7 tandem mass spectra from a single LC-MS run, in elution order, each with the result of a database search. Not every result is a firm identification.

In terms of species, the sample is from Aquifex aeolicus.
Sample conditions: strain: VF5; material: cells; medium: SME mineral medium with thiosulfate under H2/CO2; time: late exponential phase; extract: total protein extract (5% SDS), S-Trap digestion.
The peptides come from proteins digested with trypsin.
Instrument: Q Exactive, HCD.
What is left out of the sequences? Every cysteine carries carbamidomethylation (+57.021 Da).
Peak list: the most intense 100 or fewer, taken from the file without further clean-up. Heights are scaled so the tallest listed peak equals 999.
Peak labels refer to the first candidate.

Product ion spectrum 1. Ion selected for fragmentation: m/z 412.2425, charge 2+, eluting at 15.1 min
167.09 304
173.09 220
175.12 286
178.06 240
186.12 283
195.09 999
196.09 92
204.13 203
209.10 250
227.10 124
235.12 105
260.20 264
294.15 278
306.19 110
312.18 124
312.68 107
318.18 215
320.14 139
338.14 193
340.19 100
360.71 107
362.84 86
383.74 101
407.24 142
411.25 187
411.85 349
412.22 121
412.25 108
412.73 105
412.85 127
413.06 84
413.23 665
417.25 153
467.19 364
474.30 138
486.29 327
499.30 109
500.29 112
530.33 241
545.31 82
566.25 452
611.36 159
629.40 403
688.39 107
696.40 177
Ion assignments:
* 204.13 = y2 +GK
* 318.18 = y3 +N
* 417.25 = y4 +V
* 530.33 = y5 +L
* 629.40 = y6 +V
* 195.09 = b2 +GH
* 294.15 = b3 +V
* 407.24 = b4 +L
* 186.12 = y2-H2O
* 167.09 = a2
* 196.09 = b2 isotope
Candidates:
1. GHVLVNGK: very high
Intensity explained: 34% | Protein match: Small ribosomal subunit protein uS4 (rpsD, O66484) | Observed mass: 822.470 Da

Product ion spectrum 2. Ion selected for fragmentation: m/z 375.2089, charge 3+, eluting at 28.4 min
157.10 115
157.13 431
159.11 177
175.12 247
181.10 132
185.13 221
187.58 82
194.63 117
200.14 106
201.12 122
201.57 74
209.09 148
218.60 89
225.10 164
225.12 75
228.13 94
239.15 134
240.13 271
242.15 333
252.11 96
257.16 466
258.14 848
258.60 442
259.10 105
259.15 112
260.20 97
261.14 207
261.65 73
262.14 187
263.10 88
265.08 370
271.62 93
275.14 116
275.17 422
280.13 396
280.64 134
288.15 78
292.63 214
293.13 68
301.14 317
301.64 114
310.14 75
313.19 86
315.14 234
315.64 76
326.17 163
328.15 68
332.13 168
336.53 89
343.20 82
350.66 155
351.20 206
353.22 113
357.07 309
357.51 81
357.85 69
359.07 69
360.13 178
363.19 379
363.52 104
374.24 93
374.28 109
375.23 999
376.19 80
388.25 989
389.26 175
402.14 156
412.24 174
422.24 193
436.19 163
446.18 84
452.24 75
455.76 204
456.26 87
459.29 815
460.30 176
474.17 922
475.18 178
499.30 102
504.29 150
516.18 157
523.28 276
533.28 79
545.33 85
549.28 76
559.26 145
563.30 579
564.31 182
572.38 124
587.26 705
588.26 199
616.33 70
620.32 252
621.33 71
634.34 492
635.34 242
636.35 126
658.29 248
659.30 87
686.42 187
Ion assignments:
* 275.17 = y2 +QK
* 388.25 = y3 +I
* 194.63 = y3 2+
* 459.29 = y4 +A
* 572.38 = y5 +L
* 686.42 = y6 +N
* 412.24 = y7 2+ +H
* 455.76 = y8 2+ +S
* 504.29 = y9 2+ +P
* 336.53 = y9 3+
* 436.19 = b4
* 218.60 = b4 2+
* 257.16 = y2-H2O
* 258.14 = y2-NH3
* 313.19 = int AIQ
* 620.32 = int PSHNLA
* 259.15 = y2-NH3 isotope
* 389.26 = y3 isotope
* 456.26 = y8 2+ isotope
* 460.30 = y4 isotope
Candidates:
1. NPSHNLAIQK selected as M+2: very high
Intensity explained: 27% | Protein match: Uncharacterized protein aq_1277 (aq_1277, O67313) | Observed mass: 1122.605 Da (M+2 peak)

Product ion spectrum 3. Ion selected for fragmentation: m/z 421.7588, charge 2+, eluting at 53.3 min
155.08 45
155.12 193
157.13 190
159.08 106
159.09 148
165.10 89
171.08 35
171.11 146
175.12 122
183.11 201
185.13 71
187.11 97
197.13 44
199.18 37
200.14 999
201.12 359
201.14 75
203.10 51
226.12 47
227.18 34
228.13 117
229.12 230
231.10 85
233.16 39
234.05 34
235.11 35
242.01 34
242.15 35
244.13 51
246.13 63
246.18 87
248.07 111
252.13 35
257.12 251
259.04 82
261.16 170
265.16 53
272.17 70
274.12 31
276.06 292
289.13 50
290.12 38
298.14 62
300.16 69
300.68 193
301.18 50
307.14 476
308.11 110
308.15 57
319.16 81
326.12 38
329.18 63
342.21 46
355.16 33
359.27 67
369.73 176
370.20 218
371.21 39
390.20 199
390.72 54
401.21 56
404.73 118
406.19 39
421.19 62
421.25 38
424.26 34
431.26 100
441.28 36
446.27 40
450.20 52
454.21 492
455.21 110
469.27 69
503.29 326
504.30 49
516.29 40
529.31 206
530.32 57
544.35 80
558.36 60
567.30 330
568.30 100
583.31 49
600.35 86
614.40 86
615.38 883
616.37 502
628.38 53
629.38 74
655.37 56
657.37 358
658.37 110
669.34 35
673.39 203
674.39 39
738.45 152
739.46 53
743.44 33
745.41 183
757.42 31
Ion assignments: -
Candidates: none found
Observed mass: 841.503 Da

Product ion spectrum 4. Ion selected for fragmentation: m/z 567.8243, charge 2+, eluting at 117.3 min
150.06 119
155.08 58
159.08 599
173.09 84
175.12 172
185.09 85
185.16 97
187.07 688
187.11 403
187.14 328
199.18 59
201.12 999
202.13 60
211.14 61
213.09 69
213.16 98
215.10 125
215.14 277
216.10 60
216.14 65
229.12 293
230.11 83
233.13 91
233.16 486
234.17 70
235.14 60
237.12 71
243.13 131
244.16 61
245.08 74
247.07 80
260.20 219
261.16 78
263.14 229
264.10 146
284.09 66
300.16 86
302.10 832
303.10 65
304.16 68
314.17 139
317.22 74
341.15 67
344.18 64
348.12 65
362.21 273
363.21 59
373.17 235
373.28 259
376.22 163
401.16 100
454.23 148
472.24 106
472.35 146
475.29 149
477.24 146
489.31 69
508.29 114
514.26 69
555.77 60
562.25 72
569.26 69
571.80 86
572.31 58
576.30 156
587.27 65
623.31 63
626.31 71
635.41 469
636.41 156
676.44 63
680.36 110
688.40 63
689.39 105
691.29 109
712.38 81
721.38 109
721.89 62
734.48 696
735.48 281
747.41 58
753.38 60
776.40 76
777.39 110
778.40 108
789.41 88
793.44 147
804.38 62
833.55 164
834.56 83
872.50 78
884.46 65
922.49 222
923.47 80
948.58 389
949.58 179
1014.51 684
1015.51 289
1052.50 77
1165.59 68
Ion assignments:
* 260.20 = y2 +IK
* 373.28 = y3 +L
* 472.35 = y4 +V
* 635.41 = y5 +Y
* 734.48 = y6 +V
* 833.55 = y7 +V
* 948.58 = y8 +D
* 187.07 = b2 +GE
* 302.10 = b3 +D
* 401.16 = b4 +V
* 284.09 = b3-H2O
* 159.08 = a2
* 373.17 = a4
* 314.17 = int DVV
* 362.21 = int VVY
* 376.22 = int YVL
* 475.29 = int VYVL
* 477.24 = int DVVY
* 489.31 = int YVLI
* 303.10 = b3 isotope
* 363.21 = int VVY isotope
* 636.41 = y5 isotope
* 735.48 = y6 isotope
* 834.56 = y7 isotope
* 949.58 = y8 isotope
Candidates:
1. GEDVVYVLIK: very high
Intensity explained: 41% | Protein match: 3-dehydroquinate synthase homolog (aq_1922, O67751) | Observed mass: 1133.634 Da

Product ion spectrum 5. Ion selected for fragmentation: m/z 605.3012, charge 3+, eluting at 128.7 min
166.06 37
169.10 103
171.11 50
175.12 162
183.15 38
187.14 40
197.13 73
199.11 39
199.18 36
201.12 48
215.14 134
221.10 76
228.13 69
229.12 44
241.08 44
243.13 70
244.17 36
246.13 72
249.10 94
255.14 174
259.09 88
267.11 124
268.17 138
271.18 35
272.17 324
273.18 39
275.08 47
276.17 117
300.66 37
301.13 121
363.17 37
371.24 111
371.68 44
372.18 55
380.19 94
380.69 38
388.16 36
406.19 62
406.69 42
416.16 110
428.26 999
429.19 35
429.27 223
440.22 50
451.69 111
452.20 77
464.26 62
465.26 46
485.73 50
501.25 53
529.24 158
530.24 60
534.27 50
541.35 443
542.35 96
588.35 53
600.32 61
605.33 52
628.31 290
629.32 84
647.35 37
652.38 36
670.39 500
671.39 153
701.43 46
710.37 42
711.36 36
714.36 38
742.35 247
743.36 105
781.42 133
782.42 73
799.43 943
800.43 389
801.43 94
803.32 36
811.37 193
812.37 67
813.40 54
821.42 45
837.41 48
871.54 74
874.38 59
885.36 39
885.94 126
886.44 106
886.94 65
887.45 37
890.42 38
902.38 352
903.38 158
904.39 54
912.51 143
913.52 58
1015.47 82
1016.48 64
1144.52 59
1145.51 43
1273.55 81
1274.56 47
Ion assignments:
* 175.12 = y1 +R
* 272.17 = y2 +P
* 371.24 = y3 +V
* 428.26 = y4 +G
* 541.35 = y5 +L
* 271.18 = y5 2+
* 670.39 = y6 +E
* 799.43 = y7 +E
* 912.51 = y8 +I
* 301.13 = b2 +YH
* 416.16 = b3 +D
* 529.24 = b4 +L
* 628.31 = b5 +V
* 742.35 = b6 +N
* 371.68 = b6 2+
* 902.38 = b7 +C
* 451.69 = b7 2+
* 1015.47 = b8 +I
* 1144.52 = b9 +E
* 1273.55 = b10 +E
* 255.14 = y2-NH3
* 652.38 = y6-H2O
* 781.42 = y7-H2O
* 363.17 = b6-NH3 2+
* 885.36 = b7-NH3
* 388.16 = a3
* 501.25 = a4
* 600.32 = a5
* 171.11 = int LG
* 197.13 = int VP
* 201.12 = int DL-CO
* 215.14 = int IE-CO
* 229.12 = int DL
* 241.08 = int EE-H2O
* 243.13 = int IE
* 259.09 = int EE
* 275.08 = int NC
* 372.18 = int IEE
* 273.18 = y2 isotope
* 429.27 = y4 isotope
* 452.20 = b7 2+ isotope
* 530.24 = b4 isotope
* 542.35 = y5 isotope
* 671.39 = y6 isotope
* 743.36 = b6 isotope
* 782.42 = y7-H2O isotope
* 800.43 = y7 isotope
* 903.38 = b7 isotope
* 904.39 = b7 2nd isotope
* 1145.51 = b9 isotope
* 1274.56 = b10 isotope
Candidates:
1. YHDLVNCIEELGVPR: very high
Intensity explained: 72% | Protein match: Succinyl-CoA ligase alpha subunit (sucD1, O67729) | Observed mass: 1812.882 Da

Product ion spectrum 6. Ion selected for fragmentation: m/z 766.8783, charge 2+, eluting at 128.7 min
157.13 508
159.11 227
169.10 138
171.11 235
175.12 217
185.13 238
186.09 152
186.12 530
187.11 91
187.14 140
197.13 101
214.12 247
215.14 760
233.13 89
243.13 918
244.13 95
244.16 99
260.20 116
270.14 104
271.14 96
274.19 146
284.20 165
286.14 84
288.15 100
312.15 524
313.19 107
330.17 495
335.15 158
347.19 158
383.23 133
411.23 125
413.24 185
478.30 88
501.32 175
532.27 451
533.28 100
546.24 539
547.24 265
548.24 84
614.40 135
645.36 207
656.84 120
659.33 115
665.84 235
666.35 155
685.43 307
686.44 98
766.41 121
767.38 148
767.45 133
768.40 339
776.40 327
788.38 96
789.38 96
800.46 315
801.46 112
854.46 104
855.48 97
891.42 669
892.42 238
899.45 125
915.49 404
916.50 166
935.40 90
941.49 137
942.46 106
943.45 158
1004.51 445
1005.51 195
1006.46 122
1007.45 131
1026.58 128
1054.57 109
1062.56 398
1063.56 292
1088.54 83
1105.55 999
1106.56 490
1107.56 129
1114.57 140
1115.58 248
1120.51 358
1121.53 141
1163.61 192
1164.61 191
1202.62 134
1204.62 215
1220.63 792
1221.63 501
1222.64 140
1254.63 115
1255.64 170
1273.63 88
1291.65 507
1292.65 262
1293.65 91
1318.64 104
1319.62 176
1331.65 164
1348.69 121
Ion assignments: -
Candidates: unassigned
Observed mass: 1531.742 Da

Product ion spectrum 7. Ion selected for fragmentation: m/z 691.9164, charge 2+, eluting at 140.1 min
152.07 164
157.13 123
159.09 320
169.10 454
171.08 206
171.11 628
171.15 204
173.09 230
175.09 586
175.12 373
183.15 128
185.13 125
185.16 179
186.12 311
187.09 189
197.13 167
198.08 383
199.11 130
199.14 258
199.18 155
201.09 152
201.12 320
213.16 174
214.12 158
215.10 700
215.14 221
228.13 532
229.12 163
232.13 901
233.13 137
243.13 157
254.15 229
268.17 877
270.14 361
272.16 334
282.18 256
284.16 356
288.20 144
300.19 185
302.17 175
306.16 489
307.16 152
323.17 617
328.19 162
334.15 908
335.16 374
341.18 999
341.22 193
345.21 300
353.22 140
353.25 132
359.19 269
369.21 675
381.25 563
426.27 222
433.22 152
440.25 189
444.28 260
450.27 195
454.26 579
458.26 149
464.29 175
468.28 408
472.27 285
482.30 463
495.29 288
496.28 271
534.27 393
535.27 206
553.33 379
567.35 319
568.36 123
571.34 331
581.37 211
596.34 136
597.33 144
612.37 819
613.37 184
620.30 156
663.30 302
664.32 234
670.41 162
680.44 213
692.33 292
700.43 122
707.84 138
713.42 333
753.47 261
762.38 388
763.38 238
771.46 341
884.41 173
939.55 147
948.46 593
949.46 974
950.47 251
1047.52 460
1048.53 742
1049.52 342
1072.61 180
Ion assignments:
* 232.13 = y2 +NV
* 345.21 = y3 +I
* 444.28 = y4 +V
* 612.37 = y6 +PA
* 713.42 = y7 +T
* 171.11 = b2 +GI
* 272.16 = b3 +T
* 359.19 = b4 +S
* 472.27 = b5 +I
* 571.34 = b6 +V
* 670.41 = b7 +V
* 771.46 = b8 +T
* 939.55 = b10 +PA
* 214.12 = y2-H2O
* 215.10 = y2-NH3
* 328.19 = y3-NH3
* 426.27 = y4-H2O
* 254.15 = b3-H2O
* 341.18 = b4-H2O
* 454.26 = b5-H2O
* 553.33 = b6-H2O
* 268.17 = int PAV
* 270.14 = int TPA
* 282.18 = int SIV-H2O
* 284.16 = int ITS-H2O
* 300.19 = int SIV
* 302.17 = int ITS
* 369.21 = int VTPA
* 381.25 = int PAVI
* 495.29 = int PAVIN
* 233.13 = y2 isotope
* 613.37 = y6 isotope
Candidates:
1. GITSIVVTPAVINV: very high
Intensity explained: 40% | Protein match: Cell division protein FtsZ (ftsZ, O66809) | Observed mass: 1381.818 Da